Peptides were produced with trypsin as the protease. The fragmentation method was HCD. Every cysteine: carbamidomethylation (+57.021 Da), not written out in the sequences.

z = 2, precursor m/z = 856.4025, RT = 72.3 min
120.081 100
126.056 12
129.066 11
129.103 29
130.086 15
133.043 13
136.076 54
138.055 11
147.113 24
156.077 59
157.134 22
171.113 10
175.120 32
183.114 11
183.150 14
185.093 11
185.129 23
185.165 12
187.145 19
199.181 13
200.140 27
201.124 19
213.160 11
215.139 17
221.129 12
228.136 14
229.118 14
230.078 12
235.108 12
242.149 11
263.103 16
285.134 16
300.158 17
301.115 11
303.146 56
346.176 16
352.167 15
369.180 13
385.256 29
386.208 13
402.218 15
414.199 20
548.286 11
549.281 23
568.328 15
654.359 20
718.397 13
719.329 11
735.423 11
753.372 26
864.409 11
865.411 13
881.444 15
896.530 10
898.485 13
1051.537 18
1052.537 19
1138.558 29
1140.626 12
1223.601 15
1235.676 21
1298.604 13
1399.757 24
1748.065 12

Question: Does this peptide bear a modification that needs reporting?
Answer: No, none.

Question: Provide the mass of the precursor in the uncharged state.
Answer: Taking the proton mass 1.00728 off the m/z and then multiplying by 2 gives 1710.790 Da.

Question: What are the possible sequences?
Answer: LADNCSGLQGFFVFH
Conf.: confident, 99%

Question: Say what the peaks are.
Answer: 120.081 -> immonium F; 133.043 -> immonium C(cam); 156.077 -> y1; 157.134 -> a2; 185.129 -> b2; 285.134 -> y2-H2O; 300.158 -> b3; 301.115 -> int(ADN); 303.146 -> y2; 352.167 -> int(GFF); 402.218 -> y3; 414.199 -> b4; 549.281 -> y4; 753.372 -> y6; 864.409 -> y7-NH3; 1051.537 -> y9; 1052.537 -> y9 isotope; 1138.558 -> y10; 1298.604 -> y11

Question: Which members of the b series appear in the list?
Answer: b2, b3 and b4.

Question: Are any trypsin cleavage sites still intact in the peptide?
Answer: Missed cleavages: none.